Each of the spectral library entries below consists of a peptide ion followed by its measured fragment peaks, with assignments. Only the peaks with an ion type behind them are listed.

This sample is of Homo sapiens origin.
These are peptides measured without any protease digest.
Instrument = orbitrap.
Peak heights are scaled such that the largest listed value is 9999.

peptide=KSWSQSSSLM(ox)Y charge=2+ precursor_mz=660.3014
peak(136.0761, 4743) = immonium Y
peak(159.0917, 983) = immonium W
peak(182.0820, 3105) = y1
peak(261.1267, 980) = LM(ox) internal
peak(265.1188, 5151) = y2-CH4SO
peak(311.1070, 1070) = y2-H2O
peak(329.1170, 9242) = y2
peak(617.3027, 1224) = b5
peak(704.3306, 1194) = b6
peak(791.3677, 1268) = b7
peak(860.3906, 8627) = b8-H2O
peak(878.3988, 6840) = b8
peak(963.4913, 1499) = a9
peak(973.4783, 4531) = b9-H2O
peak(991.4809, 9999) = b9
peak(1138.5168, 881) = b10
Probability: 0.99